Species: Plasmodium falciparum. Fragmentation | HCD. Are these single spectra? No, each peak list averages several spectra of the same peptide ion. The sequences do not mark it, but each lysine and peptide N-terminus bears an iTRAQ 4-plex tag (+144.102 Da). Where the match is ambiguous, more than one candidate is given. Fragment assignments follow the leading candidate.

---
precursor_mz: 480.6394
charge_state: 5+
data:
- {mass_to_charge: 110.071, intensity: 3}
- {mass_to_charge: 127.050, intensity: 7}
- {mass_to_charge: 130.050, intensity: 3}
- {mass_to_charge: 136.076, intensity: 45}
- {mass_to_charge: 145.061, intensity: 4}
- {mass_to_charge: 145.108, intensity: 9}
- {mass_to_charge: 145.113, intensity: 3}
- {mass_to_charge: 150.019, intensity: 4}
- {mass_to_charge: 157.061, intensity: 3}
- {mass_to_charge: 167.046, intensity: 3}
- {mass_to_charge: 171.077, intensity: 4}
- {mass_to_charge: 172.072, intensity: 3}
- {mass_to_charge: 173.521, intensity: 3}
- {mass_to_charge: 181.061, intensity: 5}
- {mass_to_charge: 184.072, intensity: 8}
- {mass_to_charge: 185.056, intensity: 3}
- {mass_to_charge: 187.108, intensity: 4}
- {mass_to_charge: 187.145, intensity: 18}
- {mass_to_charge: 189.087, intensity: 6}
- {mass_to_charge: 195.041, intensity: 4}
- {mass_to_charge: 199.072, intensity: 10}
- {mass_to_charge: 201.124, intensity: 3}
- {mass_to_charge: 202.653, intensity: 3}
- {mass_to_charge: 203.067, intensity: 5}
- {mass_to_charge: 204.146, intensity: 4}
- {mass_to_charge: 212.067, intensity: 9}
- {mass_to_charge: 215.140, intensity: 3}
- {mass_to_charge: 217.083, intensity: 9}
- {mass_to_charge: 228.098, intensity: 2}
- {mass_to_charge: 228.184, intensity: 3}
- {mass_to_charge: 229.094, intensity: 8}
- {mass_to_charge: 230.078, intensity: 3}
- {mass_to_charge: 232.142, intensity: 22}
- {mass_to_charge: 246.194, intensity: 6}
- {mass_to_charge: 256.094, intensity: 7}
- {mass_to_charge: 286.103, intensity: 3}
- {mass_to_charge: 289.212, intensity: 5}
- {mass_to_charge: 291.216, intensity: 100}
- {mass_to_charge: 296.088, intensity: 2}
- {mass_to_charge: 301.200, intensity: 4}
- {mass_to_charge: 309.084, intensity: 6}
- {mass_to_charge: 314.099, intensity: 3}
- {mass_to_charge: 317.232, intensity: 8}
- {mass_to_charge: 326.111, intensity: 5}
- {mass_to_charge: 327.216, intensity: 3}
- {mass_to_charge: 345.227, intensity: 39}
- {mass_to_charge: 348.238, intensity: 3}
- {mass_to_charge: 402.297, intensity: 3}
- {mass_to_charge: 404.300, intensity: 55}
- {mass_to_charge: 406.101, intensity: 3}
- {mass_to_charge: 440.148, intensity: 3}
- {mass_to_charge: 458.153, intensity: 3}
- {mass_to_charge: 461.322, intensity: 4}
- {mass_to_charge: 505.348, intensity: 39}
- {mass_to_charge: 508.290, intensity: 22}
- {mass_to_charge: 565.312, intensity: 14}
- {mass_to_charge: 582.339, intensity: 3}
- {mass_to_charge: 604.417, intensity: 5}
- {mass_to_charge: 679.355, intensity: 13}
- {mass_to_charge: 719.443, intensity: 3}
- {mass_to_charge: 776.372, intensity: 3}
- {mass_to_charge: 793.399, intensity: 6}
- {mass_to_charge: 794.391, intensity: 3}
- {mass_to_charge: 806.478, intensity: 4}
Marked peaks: 291.216 -> y1, 404.300 -> y2, 136.076 -> Y immonium, 345.227 -> b2, 505.348 -> y3, 508.290 -> b3, 232.142 -> b1, 187.145 -> internal TL-CO, 565.312 -> b4, 679.355 -> b5, 199.072 -> internal SE-H2O, 145.108 -> cleaved tag, 217.083 -> internal SE, 317.232 -> a2, 229.094 -> internal NN, 127.050 -> internal GS-H2O, 189.087 -> internal SE-CO, 793.399 -> b6, 604.417 -> y4, 203.067 -> internal SD, 204.146 -> a1, 806.478 -> y6, 145.061 -> internal GS, 172.072 -> internal GN, 794.391 -> b6 M+1, 719.443 -> y5, 776.372 -> b6-NH3, 215.140 -> internal TL, 201.124 -> internal VT, 327.216 -> b2-H2O, 185.056 -> internal SD-H2O, 202.653 -> y2 2+
Candidates, best first:
  SLYGNNNNNNAGSESDVTLK (high, 99%)
Calculated mass: 2398.1604 Da
Matched intensity: 79%
From protein: High molecular weight rhoptry protein 2 (RhopH2, C0H571)
Location: 103-122
Species: Plasmodium falciparum
Residues the ladder does not order: N7-E14